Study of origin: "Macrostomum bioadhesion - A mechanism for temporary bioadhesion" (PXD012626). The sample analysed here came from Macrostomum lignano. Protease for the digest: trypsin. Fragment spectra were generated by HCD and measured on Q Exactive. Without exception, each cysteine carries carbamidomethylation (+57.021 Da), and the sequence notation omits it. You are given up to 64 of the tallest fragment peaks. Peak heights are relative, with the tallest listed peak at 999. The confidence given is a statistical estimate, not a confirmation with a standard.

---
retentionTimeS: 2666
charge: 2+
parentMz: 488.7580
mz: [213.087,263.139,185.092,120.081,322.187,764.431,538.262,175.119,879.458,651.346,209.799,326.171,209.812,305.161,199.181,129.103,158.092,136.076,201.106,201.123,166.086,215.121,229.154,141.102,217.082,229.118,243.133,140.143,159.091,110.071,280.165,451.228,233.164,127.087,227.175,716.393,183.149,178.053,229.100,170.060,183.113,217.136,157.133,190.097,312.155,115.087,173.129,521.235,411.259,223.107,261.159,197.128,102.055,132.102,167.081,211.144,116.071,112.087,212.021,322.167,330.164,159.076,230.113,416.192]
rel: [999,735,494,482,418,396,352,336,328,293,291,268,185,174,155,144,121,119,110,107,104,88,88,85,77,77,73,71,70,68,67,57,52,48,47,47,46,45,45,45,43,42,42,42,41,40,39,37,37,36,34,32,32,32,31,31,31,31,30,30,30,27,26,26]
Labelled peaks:
* 175.12 = y1
* 322.19 = y2
* 451.23 = y3
* 538.26 = y4
* 651.35 = y5
* 764.43 = y6
* 879.46 = y7
* 213.09 = b2
* 326.17 = b3
* 158.09 = y1-NH3
* 305.16 = y2-NH3
* 521.24 = y4-NH3
* 185.09 = a2
* 173.13 = internal LS-CO
* 183.11 = internal LS-H2O
* 199.18 = internal LL-CO
* 201.12 = internal LS
* 217.08 = internal SE
* 227.18 = internal LL
* 229.12 = internal DL
* 312.16 = internal LSE-H2O
* 330.16 = internal LSE
* 102.06 = E immonium
* 112.09 = R-NH3 immonium
* 120.08 = F immonium
Sequence: PDLLSEFR, 99%
PTMs: none
Theoretical neutral mass: 975.5025 Da
Cleavages seen: 7 of 7
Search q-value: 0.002
Source protein: Uncharacterized protein (BOX15_Mlig028719g1, A0A267GZH4)
Organism: Macrostomum lignano
Specificity: one end was not made by the enzyme